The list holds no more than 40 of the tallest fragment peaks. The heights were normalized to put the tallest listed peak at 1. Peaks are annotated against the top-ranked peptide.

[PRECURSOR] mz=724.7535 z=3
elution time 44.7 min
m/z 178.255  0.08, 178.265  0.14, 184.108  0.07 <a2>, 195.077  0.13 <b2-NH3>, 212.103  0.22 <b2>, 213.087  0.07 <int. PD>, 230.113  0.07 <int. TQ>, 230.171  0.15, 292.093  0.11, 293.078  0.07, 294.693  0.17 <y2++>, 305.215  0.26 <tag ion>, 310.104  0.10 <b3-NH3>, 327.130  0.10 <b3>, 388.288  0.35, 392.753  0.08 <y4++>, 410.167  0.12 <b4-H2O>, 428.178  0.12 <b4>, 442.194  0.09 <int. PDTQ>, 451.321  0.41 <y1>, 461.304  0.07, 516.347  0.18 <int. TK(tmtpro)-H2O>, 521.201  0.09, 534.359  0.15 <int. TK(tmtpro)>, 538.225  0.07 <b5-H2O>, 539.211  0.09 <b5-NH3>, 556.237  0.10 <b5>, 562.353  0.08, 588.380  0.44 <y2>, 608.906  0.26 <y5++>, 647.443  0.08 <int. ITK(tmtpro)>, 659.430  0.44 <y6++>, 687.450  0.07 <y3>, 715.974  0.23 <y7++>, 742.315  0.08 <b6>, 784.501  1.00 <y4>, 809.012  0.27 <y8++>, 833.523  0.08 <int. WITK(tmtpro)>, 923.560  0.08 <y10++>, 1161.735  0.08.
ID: NPDTQWITK(tmtpro)PVHK(tmtpro), very strong, 99%
Formula: C87[13C]14H160N22[15N]4O26
Protein match: Large ribosomal subunit protein eL15 (Rpl15, Q9CZM2)
Position in protein: 145-157
Species: Mus musculus
Measured neutral mass: 2171.239 Da

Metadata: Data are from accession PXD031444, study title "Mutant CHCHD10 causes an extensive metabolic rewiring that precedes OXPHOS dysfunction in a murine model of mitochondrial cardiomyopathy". Organism: Mus musculus. Sample details: material: heart. The enzyme used for digestion was trypsin. Note that the data were acquired on Orbitrap Fusion Lumos with HCD fragmentation.